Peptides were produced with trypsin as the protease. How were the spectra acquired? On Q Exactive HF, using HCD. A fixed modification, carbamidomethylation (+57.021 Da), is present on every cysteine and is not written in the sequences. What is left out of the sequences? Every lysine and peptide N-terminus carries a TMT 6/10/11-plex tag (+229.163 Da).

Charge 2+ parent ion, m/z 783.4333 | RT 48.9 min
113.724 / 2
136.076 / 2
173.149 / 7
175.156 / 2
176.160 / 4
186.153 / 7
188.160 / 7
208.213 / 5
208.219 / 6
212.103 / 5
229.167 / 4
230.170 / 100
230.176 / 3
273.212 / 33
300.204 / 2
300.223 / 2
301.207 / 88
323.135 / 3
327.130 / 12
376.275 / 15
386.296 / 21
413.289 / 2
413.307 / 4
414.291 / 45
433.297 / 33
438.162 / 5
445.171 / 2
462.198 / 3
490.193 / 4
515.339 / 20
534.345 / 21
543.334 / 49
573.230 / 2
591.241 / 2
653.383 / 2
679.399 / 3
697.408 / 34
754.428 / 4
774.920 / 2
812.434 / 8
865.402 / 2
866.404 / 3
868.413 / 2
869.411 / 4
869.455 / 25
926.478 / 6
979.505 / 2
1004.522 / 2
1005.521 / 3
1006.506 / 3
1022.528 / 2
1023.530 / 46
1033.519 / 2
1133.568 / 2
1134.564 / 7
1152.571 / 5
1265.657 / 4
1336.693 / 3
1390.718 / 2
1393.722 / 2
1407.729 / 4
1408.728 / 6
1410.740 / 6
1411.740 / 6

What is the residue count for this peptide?
Its length is 10 residues.

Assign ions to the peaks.
376.28 y1
433.30 y2
534.35 y3
697.41 y4
812.43 y5
926.48 y6
1023.53 y7
1152.57 y8
1265.66 y9
301.21 b1
414.29 b2
543.33 b3
754.43 b5
869.46 b6
1133.57 b8
679.40 y4-H2O
1005.52 y7-H2O
1006.51 y7-NH3
1134.56 y8-H2O
273.21 a1
386.30 a2
515.34 a3
774.92 p-NH3²⁺
212.10 internal-PN
327.13 internal-PND
490.19 internal-PNDY
591.24 internal-PNDYT
136.08 Imm-Y
230.17 cleaved tag

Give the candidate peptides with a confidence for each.
AIEPNDYTGK
Confidence: firm, 99%